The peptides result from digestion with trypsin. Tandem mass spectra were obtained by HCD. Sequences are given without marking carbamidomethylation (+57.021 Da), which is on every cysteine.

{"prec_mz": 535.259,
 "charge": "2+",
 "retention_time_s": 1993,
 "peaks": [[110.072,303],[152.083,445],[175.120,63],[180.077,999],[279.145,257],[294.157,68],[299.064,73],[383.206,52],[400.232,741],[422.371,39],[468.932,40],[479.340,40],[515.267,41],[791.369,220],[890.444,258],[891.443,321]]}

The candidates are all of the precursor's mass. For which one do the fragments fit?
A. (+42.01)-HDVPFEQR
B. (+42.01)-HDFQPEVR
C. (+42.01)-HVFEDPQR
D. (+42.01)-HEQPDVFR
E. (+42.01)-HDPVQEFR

Answer: C ((+42.01)-HVFEDPQR).

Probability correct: 99%
Annotation: [(175.120, "y(1)"), (400.232, "y(3)"), (515.267, "y(4)"), (791.369, "y(6)"), (890.444, "y(7)"), (180.077, "b(1)"), (279.145, "b(2)"), (383.206, "y(3)-NH3"), (152.083, "a(1)"), (110.072, "imm. H")]